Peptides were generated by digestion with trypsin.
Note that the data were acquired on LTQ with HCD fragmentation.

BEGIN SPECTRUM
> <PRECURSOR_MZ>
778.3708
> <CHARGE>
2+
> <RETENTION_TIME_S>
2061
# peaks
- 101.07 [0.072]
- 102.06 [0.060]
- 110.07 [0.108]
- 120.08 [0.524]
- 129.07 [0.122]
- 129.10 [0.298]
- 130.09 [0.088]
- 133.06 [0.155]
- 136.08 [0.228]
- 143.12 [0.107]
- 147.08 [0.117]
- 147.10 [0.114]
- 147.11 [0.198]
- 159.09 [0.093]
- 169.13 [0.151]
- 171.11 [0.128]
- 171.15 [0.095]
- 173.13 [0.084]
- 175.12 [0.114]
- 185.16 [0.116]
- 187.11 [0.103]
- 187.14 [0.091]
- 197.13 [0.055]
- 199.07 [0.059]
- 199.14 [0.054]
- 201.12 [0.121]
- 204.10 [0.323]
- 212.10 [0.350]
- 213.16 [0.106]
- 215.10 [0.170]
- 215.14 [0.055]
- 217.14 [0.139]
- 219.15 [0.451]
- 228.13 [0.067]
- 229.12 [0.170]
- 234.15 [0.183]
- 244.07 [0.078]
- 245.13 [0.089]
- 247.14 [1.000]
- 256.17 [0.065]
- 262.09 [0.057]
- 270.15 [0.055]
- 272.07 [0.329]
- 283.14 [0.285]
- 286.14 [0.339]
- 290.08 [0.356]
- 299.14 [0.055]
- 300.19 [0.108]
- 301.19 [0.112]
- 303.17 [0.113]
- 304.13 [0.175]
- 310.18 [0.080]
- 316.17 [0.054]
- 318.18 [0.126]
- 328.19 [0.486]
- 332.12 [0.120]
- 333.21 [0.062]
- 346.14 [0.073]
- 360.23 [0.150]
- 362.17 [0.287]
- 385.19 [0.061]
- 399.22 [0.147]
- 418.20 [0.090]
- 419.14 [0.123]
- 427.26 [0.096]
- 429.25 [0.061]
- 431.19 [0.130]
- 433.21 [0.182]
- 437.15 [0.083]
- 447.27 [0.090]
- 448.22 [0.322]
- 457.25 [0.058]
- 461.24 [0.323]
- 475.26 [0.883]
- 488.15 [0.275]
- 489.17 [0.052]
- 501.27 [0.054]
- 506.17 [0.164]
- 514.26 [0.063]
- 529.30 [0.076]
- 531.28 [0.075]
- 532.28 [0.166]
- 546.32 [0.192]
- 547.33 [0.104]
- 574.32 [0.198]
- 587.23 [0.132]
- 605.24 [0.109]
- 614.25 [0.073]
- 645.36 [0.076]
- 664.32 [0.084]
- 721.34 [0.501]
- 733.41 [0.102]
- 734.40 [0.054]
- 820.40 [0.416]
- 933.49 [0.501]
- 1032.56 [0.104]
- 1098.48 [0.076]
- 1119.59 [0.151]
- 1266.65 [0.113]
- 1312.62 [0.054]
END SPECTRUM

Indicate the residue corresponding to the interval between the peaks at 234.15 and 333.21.
The interval measures 99.06 and matches valine (V), residue mass 99.07.

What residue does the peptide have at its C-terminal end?
Residue: lysine (K).

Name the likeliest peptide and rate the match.
  EC(+57.02)FSVIVGSDEVSK	0.99

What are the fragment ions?
| m/z | ion |
|---|---|
| 102.06 | a1 |
| 120.08 | imm(F) |
| 129.10 | y1-H2O |
| 130.09 | y1-NH3 |
| 147.11 | y1 |
| 234.15 | y2 |
| 262.09 | a2 |
| 272.07 | b2-H2O |
| 290.08 | b2 |
| 300.19 | internal SVI |
| 333.21 | y3 |
| 419.14 | b3-H2O |
| 437.15 | b3 |
| 506.17 | b4-H2O |
| 605.24 | b5-H2O |
| 664.32 | y6 |
| 721.34 | y7 |
| 820.40 | y8 |
| 933.49 | y9 |
| 1032.56 | y10 |
| 1119.59 | y11 |
| 1266.65 | y12 |